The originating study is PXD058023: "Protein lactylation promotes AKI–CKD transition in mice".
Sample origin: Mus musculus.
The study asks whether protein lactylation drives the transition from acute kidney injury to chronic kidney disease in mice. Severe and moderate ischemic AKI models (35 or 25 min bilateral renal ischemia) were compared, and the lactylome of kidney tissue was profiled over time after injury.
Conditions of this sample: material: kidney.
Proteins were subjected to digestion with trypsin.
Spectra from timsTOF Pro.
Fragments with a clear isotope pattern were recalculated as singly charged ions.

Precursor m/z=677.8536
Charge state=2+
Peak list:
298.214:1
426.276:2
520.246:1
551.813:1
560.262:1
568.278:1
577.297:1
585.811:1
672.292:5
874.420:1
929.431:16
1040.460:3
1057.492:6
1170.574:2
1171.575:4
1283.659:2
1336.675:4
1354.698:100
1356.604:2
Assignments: 672.29 is y6; 929.43 is y8; 1057.49 is y9; 1170.57 is y10; 1283.66 is y11; 298.21 is b3; 426.28 is b4; 1040.46 is y9-NH3; 520.25 is y9-H2O++; 1354.70 is precursor
Proposed sequence: ALLQGK[Lactyl]GDSEHK, 40%; alternatively something else, 60%
Measured neutral mass: 1353.693 Da